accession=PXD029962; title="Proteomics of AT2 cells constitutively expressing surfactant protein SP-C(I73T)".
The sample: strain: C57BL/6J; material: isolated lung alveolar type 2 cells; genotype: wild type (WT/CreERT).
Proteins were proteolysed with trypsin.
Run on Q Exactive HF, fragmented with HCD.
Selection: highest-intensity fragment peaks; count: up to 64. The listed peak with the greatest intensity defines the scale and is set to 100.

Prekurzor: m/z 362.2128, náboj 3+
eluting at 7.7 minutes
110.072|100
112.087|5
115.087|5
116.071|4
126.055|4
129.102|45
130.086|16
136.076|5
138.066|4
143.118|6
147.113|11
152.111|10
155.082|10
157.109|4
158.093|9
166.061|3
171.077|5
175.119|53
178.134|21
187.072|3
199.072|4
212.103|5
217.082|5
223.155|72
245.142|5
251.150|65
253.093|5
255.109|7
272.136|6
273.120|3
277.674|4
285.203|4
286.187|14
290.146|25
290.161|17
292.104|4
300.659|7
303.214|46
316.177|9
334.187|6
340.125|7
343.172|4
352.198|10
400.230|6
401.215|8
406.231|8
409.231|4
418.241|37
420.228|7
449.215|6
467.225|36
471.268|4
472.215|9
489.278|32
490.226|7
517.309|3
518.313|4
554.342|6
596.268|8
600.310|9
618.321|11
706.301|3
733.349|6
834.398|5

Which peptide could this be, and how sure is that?
KPNKQADKR (0.98)

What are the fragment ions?
175.119 y1, 303.214 y2, 152.111 y2++, 418.241 y3, 489.278 y4, 245.142 y4++, 157.109 y1-H2O, 158.093 y1-NH3, 285.203 y2-H2O, 286.187 y2-NH3, 400.230 y3-H2O, 401.215 y3-NH3, 471.268 y4-H2O, 600.310 y5-NH3, 300.659 y5-NH3++, 112.087 Imm-R-NH3

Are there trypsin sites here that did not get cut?
It contains 2, located after K4 and K8.